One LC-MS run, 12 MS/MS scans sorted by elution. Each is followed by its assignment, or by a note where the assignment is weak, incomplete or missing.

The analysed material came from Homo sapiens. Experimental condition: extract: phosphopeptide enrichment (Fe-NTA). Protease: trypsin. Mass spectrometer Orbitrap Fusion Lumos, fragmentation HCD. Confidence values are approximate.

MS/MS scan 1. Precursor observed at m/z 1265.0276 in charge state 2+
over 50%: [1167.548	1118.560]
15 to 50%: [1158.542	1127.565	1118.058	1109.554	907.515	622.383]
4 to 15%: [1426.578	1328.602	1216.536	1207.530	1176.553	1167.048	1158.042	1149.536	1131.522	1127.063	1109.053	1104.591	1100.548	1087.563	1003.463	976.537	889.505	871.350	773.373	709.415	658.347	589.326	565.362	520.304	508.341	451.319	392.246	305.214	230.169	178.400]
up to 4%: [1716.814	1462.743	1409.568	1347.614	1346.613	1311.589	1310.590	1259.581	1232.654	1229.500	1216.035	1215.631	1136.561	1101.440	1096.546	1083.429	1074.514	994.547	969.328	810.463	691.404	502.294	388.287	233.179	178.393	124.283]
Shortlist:
1. (tmtpro)-SQS(ph)S(ph)DTEQQS(ph)PTSGGGK(tmtpro) | confident
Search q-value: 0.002
Protein match: Eukaryotic translation initiation factor 4B (EIF4B, P23588)
Position in protein: 495-511
Marked peaks:
m/z 451.319: y1
m/z 508.341: y2
m/z 565.362: y3
m/z 622.383: y4
m/z 709.415: y5
m/z 810.463: y6
m/z 907.515: y7
m/z 1074.514: y8
m/z 392.246: b1
m/z 520.304: b2
m/z 969.328: b5
m/z 691.404: y5-18
m/z 889.505: y7-18
m/z 976.537: y8-98
m/z 1104.591: y9-98
m/z 1232.654: y10-98
m/z 1462.743: y12-98
m/z 502.294: b2-18
m/z 589.326: b3-98
m/z 871.350: b5-98
m/z 1101.440: b7-98
m/z 1229.500: b8-98
m/z 1216.035: p-98^2
m/z 305.214: intact tag

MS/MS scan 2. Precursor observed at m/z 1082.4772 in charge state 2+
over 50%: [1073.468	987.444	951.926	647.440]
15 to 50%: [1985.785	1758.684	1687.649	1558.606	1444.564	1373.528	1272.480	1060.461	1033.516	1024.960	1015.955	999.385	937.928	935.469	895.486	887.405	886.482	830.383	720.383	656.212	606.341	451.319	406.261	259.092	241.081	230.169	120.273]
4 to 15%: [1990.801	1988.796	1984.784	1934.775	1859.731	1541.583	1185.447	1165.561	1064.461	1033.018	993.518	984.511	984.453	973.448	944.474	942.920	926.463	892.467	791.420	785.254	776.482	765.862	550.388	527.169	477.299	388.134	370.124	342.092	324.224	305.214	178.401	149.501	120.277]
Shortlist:
1. (tmtpro)-TAENATSGETLEENEAGD with a sodium ion in place of a proton (+21.982 Da); the site is not settled | fairly confident
Protein match: Proliferation-associated protein 2G4 (PA2G4, Q9UQ80)
Position in protein: 377-394
Marked peaks:
m/z 527.169: y5
m/z 656.212: y6
m/z 785.254: y7
m/z 999.385: y9
m/z 1185.447: y11
m/z 1272.480: y12
m/z 1373.528: y13
m/z 1444.564: y14
m/z 1558.606: y15
m/z 1687.649: y16
m/z 1758.684: y17
m/z 406.261: b1
m/z 477.299: b2
m/z 606.341: b3
m/z 720.383: b4
m/z 791.420: b5
m/z 892.467: b6
m/z 1165.561: b9
m/z 1541.583: y15-17
m/z 1073.468: p-18^2
m/z 305.214: intact tag

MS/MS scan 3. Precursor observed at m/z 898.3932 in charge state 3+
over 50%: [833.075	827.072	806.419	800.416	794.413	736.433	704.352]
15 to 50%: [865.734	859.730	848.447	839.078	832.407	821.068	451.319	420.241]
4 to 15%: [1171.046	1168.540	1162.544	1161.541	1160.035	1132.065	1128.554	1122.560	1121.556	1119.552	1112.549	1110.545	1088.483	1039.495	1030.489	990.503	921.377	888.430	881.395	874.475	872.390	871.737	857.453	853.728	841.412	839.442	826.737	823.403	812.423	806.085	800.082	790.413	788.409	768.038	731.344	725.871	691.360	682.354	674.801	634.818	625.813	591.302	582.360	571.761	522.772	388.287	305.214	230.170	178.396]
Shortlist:
1. (tmtpro)-DGSGT(ph)PSRHSLS(ph)GSS(ph)PGMK(tmtpro) | doubtful
2. (tmtpro)-DGSGT(ph)PSRHS(ph)LSGSS(ph)PGMK(tmtpro) | doubtful
3. (tmtpro)-DGSGT(ph)PSRHSLSGS(ph)S(ph)PGMK(tmtpro) | doubtful
4. (tmtpro)-DGSGT(ph)PSRHS(ph)LS(ph)GSSPGMK(tmtpro) | doubtful
Marked peaks (top candidate):
m/z 451.319: y1
m/z 582.360: y2
m/z 736.433: y4
m/z 420.241: b1
m/z 571.761: b8^2
m/z 1088.483: y18-98^2
m/z 704.352: b5-98
m/z 888.430: b7-98
m/z 522.772: b8-98^2
m/z 591.302: b9-98^2
m/z 634.818: b10-98^2
m/z 674.801: b10-18^2
m/z 691.360: b11-98^2
m/z 731.344: b11-18^2
m/z 865.734: p-98^3
m/z 305.214: intact tag

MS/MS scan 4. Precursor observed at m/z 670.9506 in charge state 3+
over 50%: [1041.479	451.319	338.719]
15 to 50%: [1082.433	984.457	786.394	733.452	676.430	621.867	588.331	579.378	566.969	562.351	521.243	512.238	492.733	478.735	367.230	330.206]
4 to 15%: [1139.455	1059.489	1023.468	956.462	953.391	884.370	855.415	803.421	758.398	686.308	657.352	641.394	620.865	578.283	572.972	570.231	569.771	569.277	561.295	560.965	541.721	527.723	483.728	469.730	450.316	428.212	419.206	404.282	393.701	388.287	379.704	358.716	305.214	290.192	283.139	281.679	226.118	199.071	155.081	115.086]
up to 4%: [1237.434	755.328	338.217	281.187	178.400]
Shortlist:
1. (tmtpro)-VS(ph)DS(ph)ES(ph)EGPQK(tmtpro) | confident
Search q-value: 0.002
Protein match: Protein IWS1 homolog (IWS1, Q96ST2)
Position in protein: 299-309
Marked peaks:
m/z 451.319: y1
m/z 579.378: y2
m/z 290.192: y2^2
m/z 676.430: y3
m/z 338.719: y3^2
m/z 733.452: y4
m/z 367.230: y4^2
m/z 404.282: b1
m/z 686.308: b3
m/z 562.351: y2-17
m/z 281.679: y2-17^2
m/z 330.206: y3-17^2
m/z 358.716: y4-17^2
m/z 588.331: b3-98
m/z 755.328: b4-98
m/z 884.370: b5-98
m/z 1237.434: b8-98
m/z 155.081: internal GP
m/z 226.118: internal PQ
m/z 283.139: internal GPQ
m/z 305.214: intact tag

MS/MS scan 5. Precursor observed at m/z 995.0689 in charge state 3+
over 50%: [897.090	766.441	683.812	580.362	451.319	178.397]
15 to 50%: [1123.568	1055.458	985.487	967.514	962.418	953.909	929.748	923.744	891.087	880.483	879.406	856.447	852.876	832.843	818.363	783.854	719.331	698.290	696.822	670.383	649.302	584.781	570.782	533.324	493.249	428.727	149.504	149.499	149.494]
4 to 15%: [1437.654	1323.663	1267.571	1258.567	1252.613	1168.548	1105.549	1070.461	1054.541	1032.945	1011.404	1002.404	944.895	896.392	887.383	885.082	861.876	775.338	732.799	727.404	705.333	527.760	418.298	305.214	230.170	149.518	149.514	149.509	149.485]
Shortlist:
1. (tmtpro)-LDHGEES(ph)NES(ph)AES(ph)SSNWEK(tmtpro) | fairly confident
2. (tmtpro)-LDHGEES(ph)NES(ph)AESS(ph)SNWEK(tmtpro) | doubtful
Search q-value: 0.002
Protein match: SWI/SNF-related matrix-associated actin-dependent regulator of chromatin subfamily A containing DEAD/H box 1 (SMARCAD1, Q9H4L7)
Position in protein: 233-251
Marked peaks (top candidate):
m/z 451.319: y1
m/z 580.362: y2
m/z 766.441: y3
m/z 880.483: y4
m/z 967.514: y5
m/z 1054.541: y6
m/z 418.298: b1
m/z 533.324: b2
m/z 670.383: b3
m/z 727.404: b4
m/z 856.447: b5
m/z 428.727: b5^2
m/z 985.487: b6
m/z 493.249: b6^2
m/z 698.290: b9^2
m/z 1123.568: y7-98
m/z 1252.613: y8-98
m/z 527.760: b7-98^2
m/z 1168.548: b8-98
m/z 584.781: b8-98^2
m/z 649.302: b9-98^2
m/z 732.799: b10-98^2
m/z 832.843: b12-98^2
m/z 305.214: intact tag

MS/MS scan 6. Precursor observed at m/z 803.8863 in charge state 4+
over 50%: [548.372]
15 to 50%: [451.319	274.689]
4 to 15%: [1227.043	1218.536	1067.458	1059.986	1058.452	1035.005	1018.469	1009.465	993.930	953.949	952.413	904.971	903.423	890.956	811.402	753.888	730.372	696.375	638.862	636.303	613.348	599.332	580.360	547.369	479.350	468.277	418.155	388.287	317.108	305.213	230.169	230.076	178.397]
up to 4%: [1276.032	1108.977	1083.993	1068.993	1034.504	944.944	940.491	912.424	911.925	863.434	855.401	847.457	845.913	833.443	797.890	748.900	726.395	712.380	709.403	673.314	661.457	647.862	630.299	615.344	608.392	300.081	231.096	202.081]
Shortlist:
1. (tmtpro)-YFDNK(tmtpro)DDDS(ph)DTETSNDLPK(tmtpro) selected as M+1 | confident
Protein match: Zinc finger protein 639 (ZNF639, Q9UID6)
Position in protein: 52-70
Marked peaks:
m/z 451.319: y1
m/z 548.372: y2
m/z 274.689: y2^2
m/z 661.457: y3
m/z 468.277: b1
m/z 615.344: b2
m/z 730.372: b3
m/z 638.862: b5^2
m/z 696.375: b6^2
m/z 753.888: b7^2
m/z 811.402: b8^2
m/z 952.413: b10^2
m/z 1067.458: b12^2
m/z 1276.032: b16^2
m/z 845.913: b9-98^2
m/z 903.423: b10-98^2
m/z 953.949: b11-98^2
m/z 993.930: b11-18^2
m/z 1018.469: b12-98^2
m/z 1058.452: b12-18^2
m/z 1068.993: b13-98^2
m/z 1108.977: b13-18^2
m/z 1227.043: b16-98^2
m/z 202.081: internal SN
m/z 230.076: internal DN
m/z 231.096: internal TE
m/z 317.108: internal SND
m/z 418.155: internal TSND
m/z 305.213: intact tag

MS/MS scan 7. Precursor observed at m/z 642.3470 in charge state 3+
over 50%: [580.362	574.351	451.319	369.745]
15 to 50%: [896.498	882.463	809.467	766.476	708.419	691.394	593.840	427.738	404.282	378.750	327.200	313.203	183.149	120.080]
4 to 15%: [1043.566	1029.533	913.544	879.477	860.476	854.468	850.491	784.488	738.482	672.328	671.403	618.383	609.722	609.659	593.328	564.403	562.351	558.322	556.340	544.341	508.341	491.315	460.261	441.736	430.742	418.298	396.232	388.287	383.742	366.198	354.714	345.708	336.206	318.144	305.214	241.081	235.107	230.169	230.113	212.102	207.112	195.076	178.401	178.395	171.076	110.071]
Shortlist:
1. (tmtpro)-VST(ph)PIFSTQEK(tmtpro) | fairly confident
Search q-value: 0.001
Protein match: Protein TASOR (TASOR, Q9UK61)
Position in protein: 1047-1057
Marked peaks:
m/z 451.319: y1
m/z 580.362: y2
m/z 708.419: y3
m/z 354.714: y3^2
m/z 809.467: y4
m/z 896.498: y5
m/z 1043.566: y6
m/z 404.282: b1
m/z 491.315: b2
m/z 672.328: b3
m/z 882.463: b5
m/z 1029.533: b6
m/z 562.351: y2-18
m/z 691.394: y3-17
m/z 345.708: y3-18^2
m/z 396.232: y4-18^2
m/z 879.477: y5-17
m/z 574.351: b3-98
m/z 671.403: b4-98
m/z 784.488: b5-98
m/z 854.468: a5
m/z 207.112: internal FS-28
m/z 212.102: internal TQ-18
m/z 230.113: internal TQ
m/z 235.107: internal FS
m/z 120.080: imm(F)
m/z 305.214: intact tag

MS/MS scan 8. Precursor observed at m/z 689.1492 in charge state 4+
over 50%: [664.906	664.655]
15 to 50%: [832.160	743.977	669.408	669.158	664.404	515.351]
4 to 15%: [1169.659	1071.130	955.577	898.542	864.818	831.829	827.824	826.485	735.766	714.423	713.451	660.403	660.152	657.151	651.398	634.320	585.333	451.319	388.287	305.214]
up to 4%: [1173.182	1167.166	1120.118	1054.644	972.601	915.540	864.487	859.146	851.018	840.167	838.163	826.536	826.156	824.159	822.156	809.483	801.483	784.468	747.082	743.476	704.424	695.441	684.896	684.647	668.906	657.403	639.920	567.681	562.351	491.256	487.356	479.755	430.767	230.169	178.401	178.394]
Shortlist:
1. (tmtpro)-PLPTLEVK(tmtpro)PPDRPSS(ph)K(tmtpro) | tentative
2. (tmtpro)-PLPTLEVK(tmtpro)PPDRPS(ph)SK(tmtpro) | doubtful
Protein match: Splicing factor, suppressor of white-apricot homolog (SFSWAP, Q12872)
Position in protein: 729-744
Marked peaks (top candidate):
m/z 451.319: y1
m/z 479.755: y5^2
m/z 634.320: y8^2
m/z 1120.118: y14^2
m/z 747.082: y14^3
m/z 515.351: b2
m/z 713.451: b4
m/z 826.536: b5
m/z 955.577: b6
m/z 1054.644: b7
m/z 743.977: b8^2
m/z 898.542: b11^2
m/z 651.398: b12^3
m/z 704.424: y4-98
m/z 430.767: y5-98^2
m/z 1169.659: y8-98
m/z 585.333: y8-98^2
m/z 801.483: y9-98^2
m/z 851.018: y10-98^2
m/z 915.540: y11-98^2
m/z 1071.130: y14-98^2
m/z 695.441: b4-18
m/z 487.356: a2
m/z 664.655: p-98^4
m/z 684.647: p-18^4
m/z 684.896: p-17^4
m/z 972.601: internal PTLEVK(tmtpro)
m/z 305.214: intact tag
m/z 664.906: p-98^4+i

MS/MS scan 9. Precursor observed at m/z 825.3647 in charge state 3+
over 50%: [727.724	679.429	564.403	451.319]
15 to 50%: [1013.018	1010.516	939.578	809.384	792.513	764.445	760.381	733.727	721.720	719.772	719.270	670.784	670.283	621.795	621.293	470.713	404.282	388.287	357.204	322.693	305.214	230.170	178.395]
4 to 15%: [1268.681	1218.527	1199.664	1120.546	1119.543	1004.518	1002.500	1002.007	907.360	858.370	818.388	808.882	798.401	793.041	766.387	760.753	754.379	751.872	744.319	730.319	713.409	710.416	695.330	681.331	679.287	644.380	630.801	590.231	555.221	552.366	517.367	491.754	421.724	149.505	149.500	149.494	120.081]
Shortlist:
1. (tmtpro)-RNS(ph)S(ph)EAS(ph)SGDFLDLK(tmtpro) | tentative
2. (tmtpro)-RNS(ph)S(ph)EASS(ph)GDFLDLK(tmtpro) | tentative
Protein match: Jupiter microtubule associated homolog 1 (JPT1, Q9UK76)
Position in protein: 85-99
Marked peaks (top candidate):
m/z 451.319: y1
m/z 564.403: y2
m/z 679.429: y3
m/z 792.513: y4
m/z 939.578: y5
m/z 555.221: b6^2
m/z 644.380: b3-98
m/z 322.693: b3-98^2
m/z 470.713: b5-98^2
m/z 719.270: b10-98^2
m/z 120.081: imm(F)
m/z 305.214: intact tag
m/z 719.772: b10-98^2+i

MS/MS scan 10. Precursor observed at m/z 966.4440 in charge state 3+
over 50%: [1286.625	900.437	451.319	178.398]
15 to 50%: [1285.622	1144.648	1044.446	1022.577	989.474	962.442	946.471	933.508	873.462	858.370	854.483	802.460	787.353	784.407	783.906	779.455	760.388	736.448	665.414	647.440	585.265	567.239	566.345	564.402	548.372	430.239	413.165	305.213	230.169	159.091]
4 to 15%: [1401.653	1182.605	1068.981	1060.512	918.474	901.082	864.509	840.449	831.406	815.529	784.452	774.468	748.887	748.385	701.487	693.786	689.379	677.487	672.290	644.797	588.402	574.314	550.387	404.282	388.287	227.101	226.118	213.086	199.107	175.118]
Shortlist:
1. (tmtpro)-S(ph)AEWWPGPAEDPQASAASGWPSAR selected as M+2 | fairly confident
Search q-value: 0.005
Protein match: Microtubule organization protein AKNA (AKNA, Q7Z591)
Position in protein: 507-530
Marked peaks:
m/z 175.118: y1
m/z 430.239: y4
m/z 831.406: y8
m/z 989.474: y10
m/z 1060.512: y11
m/z 1285.622: y13
m/z 672.290: b3
m/z 858.370: b4
m/z 1044.446: b5
m/z 574.314: b3-98
m/z 946.471: b5-98
m/z 159.091: imm(W)
m/z 305.213: intact tag
m/z 1286.625: y13+i

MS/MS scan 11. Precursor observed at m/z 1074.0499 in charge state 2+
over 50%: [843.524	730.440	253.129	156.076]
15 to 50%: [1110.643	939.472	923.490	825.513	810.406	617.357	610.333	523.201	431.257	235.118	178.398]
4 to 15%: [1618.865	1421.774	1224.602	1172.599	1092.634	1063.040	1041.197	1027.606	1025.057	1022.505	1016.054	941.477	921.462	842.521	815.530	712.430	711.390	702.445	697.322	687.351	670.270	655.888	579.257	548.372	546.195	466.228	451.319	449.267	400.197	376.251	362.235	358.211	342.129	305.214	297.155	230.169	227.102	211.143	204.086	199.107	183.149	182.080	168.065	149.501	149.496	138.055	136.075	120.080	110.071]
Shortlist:
1. (tmtpro)-GS(ph)PALLPSTPTMPLFPH | leaning
2. (tmtpro)-GSPALLPST(ph)PTMPLFPH | doubtful
Protein match: Zinc finger CCCH domain-containing protein 7B (ZC3H7B, Q9UGR2)
Position in protein: 216-232
Marked peaks (top candidate):
m/z 156.076: y1
m/z 253.129: y2
m/z 400.197: y3
m/z 610.333: y5
m/z 939.472: y8
m/z 1224.602: y11
m/z 1618.865: y15
m/z 362.235: b1
m/z 697.322: b4
m/z 810.406: b5
m/z 923.490: b6
m/z 235.118: y2-18
m/z 921.462: y8-18
m/z 1022.505: y9-18
m/z 431.257: b2-98
m/z 712.430: b5-98
m/z 825.513: b6-98
m/z 1110.643: b9-98
m/z 1025.057: p-98^2
m/z 183.149: internal LP-28
m/z 199.107: internal TP
m/z 211.143: internal LP
m/z 358.211: internal PLF
m/z 687.351: internal PTMPLF
m/z 110.071: imm(H)
m/z 120.080: imm(F)
m/z 305.214: intact tag

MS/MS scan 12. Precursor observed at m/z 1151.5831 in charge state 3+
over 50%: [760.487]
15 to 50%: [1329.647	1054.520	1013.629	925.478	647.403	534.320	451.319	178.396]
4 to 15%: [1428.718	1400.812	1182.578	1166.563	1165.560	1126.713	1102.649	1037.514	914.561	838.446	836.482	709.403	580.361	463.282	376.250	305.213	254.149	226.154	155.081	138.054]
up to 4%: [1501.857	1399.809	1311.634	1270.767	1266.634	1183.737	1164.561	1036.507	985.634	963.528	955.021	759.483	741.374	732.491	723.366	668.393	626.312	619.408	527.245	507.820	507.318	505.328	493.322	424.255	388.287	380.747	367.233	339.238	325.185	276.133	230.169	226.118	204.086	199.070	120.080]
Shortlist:
1. (tmtpro)-ASAILPGVLGSETLS(ph)NEVFQESEEEK(tmtpro) selected as M+1 | leaning
2. (tmtpro)-ASAILPGVLGSET(ph)LSNEVFQESEEEK(tmtpro) selected as M+1 | doubtful
Protein match: Protein Niban 1 (NIBAN1, Q9BZQ8)
Position in protein: 601-626
Marked peaks (top candidate):
m/z 451.319: y1
m/z 580.361: y2
m/z 709.403: y3
m/z 838.446: y4
m/z 925.478: y5
m/z 1054.520: y6
m/z 1182.578: y7
m/z 1329.647: y8
m/z 1428.718: y9
m/z 376.250: b1
m/z 463.282: b2
m/z 534.320: b3
m/z 647.403: b4
m/z 760.487: b5
m/z 914.561: b7
m/z 1013.629: b8
m/z 1126.713: b9
m/z 1183.737: b10
m/z 1270.767: b11
m/z 1399.809: b12
m/z 1036.507: y6-18
m/z 1164.561: y7-18
m/z 1165.560: y7-17
m/z 1311.634: y8-18
m/z 619.408: a4
m/z 732.491: a5
m/z 985.634: a8
m/z 155.081: internal PG
m/z 254.149: internal PGV
m/z 276.133: internal FQ
m/z 367.233: internal LPGV
m/z 424.255: internal PGVLG
m/z 120.080: imm(F)
m/z 305.213: intact tag
m/z 1037.514: y6-18+i
m/z 1166.563: y7-17+i
m/z 1400.812: b12+i